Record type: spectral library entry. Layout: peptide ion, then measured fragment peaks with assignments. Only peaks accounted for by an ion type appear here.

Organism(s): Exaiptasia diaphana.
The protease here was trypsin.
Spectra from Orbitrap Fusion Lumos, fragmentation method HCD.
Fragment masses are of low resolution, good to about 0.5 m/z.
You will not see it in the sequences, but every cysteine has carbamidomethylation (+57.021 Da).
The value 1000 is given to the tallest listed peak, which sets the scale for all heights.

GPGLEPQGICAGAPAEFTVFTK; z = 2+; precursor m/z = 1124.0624
120.1 | 112 imm. F,
129.1 | 103 y1-18,
147.0 | 139 y1,
155.0 | 138 b2,
212.1 | 231 b3,
248.1 | 247 y2,
325.1 | 116 b4,
395.2 | 454 y3,
426.2 | 308 a5,
436.1 | 118 b5-18,
454.2 | 338 b5,
494.3 | 192 y4,
595.2 | 208 y5,
679.2 | 151 b7,
736.4 | 120 b8,
742.3 | 240 y6,
743.3 | 101 y6 M+1,
849.3 | 293 b9,
850.4 | 109 b9 M+1,
871.3 | 117 y7,
897.6 | 922 y17(2+),
1039.4 | 1000 y9,
1040.4 | 619 y9 M+1,
1052.4 | 144 a11,
1110.4 | 166 y10,
1111.5 | 109 y10 M+1,
1167.5 | 442 y11,
1168.5 | 283 y11 M+1,
1208.4 | 325 b13,
1209.4 | 193 b13 M+1,
1238.4 | 208 y12,
1239.5 | 149 y12 M+1,
1398.5 | 307 y13,
1399.5 | 241 y13 M+1
Estimated probability: 99%

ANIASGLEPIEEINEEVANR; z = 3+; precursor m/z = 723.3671
175.0 | 220 y1,
186.1 | 652 b2,
229.0 | 267 b5(2+),
299.2 | 363 b3,
360.1 | 440 y3,
459.2 | 423 y4,
588.2 | 442 y5,
599.3 | 281 a7,
610.2 | 247 b7-17,
627.2 | 291 b7,
717.3 | 431 y6,
739.3 | 208 b8-17,
756.3 | 312 b8,
757.3 | 197 b8 M+1,
814.3 | 228 y7-17,
825.3 | 204 a9,
831.3 | 1000 y7,
832.3 | 542 y7 M+1,
853.3 | 214 b9,
944.4 | 346 y8,
1056.4 | 224 y9-17,
1073.4 | 350 y9,
1202.4 | 313 y10,
1203.4 | 216 y10 M+1
Estimated probability: 99%

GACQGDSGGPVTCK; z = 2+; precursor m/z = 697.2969
129.2 | 493 b2 or y1-18,
147.1 | 201 y1,
289.1 | 569 b3,
307.1 | 273 y2,
408.2 | 475 y3,
604.2 | 338 y5,
633.2 | 374 y12(2+),
644.3 | 345 y6-17,
661.4 | 331 y6,
688.4 | 420 parent-18(2+),
718.2 | 359 y7,
805.2 | 497 y8,
806.2 | 258 y8 M+1,
920.3 | 253 y9,
977.3 | 1000 y10,
978.3 | 510 y10 M+1,
1105.3 | 233 y11
Estimated probability: 99%

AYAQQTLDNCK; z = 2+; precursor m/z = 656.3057
129.1 | 588 y1-18,
136.0 | 1000 imm. Y,
147.0 | 201 y1,
207.1 | 900 a2,
235.1 | 720 b2,
306.1 | 173 b3,
307.1 | 223 y2,
421.1 | 333 y3,
536.2 | 491 y4,
647.3 | 319 parent-18(2+),
649.2 | 293 y5,
750.3 | 623 y6,
751.3 | 256 y6 M+1,
878.3 | 395 y7,
879.3 | 229 y7 M+1,
1006.4 | 175 y8,
1077.4 | 490 y9,
1078.4 | 275 y9 M+1
Estimated probability: 99%